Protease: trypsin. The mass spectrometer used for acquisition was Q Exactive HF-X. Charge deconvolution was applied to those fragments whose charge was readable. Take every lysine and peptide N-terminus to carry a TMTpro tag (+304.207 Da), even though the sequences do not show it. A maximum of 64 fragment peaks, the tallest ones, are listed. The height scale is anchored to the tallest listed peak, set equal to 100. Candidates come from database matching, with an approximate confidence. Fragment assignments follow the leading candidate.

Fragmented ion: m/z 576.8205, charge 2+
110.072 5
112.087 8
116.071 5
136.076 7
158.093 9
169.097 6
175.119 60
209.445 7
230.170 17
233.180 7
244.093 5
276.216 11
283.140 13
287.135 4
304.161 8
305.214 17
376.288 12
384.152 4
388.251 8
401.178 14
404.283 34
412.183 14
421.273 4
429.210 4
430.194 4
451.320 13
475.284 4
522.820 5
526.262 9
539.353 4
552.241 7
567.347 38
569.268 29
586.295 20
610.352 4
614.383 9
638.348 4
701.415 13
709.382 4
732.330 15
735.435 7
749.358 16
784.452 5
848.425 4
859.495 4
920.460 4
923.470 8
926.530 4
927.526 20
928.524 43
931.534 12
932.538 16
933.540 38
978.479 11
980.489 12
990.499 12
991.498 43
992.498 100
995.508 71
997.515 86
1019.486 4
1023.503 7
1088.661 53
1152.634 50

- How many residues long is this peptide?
  Length: 7 residues.

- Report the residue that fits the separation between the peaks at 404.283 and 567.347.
  Between the peaks lies a gap of 163.064, matching tyrosine (Y), for which the residue mass is 163.063.

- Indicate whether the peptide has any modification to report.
  No, none to report.

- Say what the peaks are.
  y1 (175.119), y2 (304.161), y5 (586.295), y6 (749.358), b1 (404.283), b2 (567.347), b4 (735.435), y1-NH3 (158.093), y2-NH3 (287.135), y3-NH3 (401.178), y5-NH3 (569.268), y6-NH3 (732.330), a1 (376.288), a2 (539.353), precursor (1152.634), int. PAN (283.140), int. PANE (412.183), immonium R-NH3 (112.087), immonium Y (136.076), intact tag (305.214)

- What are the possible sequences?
  VYPANER, high